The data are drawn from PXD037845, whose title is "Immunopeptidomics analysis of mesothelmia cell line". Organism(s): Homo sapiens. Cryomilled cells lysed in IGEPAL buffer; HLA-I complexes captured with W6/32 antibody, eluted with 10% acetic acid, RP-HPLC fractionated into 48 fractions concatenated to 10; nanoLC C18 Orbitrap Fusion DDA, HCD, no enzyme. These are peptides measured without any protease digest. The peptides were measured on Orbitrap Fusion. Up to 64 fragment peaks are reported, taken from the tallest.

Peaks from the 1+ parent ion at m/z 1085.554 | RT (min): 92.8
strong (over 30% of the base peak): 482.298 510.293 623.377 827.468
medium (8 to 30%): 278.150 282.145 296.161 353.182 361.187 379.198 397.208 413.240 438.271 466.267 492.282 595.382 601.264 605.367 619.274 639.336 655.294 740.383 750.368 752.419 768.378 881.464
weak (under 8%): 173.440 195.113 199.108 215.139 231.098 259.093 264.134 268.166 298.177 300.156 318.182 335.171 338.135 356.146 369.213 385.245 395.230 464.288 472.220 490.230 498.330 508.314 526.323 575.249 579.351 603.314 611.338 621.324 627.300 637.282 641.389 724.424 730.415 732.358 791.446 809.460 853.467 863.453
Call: EEPPTTLLW (0.99)
Mods: none; Formula: C51H76N10O16; Share of listed intensity explained: 54%; Cleavages seen: 5 of 8; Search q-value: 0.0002; From protein: N-alpha-acetyltransferase 15, NatA auxiliary subunit (NAA15, Q9BXJ9); Position in protein: 367-375; Organism: Homo sapiens
Marked peaks: 318.182 y2 +LW, 730.415 y6, 827.468 y7 +P, 259.093 b2 +EE, 356.146 b3 +P, 655.294 b6 +PTT, 768.378 b7 +L, 881.464 b8 +L, 809.460 y7-H2O, 637.282 b6-H2O, 750.368 b7-H2O, 863.453 b8-H2O, 231.098 a2, 627.300 a6, 740.383 a7, 853.467 a8, 278.150 int PPT-H2O, 282.145 int PTT-H2O, 296.161 int PPT, 300.156 int PTT, 397.208 int PPTT, 413.240 int PTTL, 510.293 int PPTTL, 526.323 int PTTLL, 623.377 int PPTTLL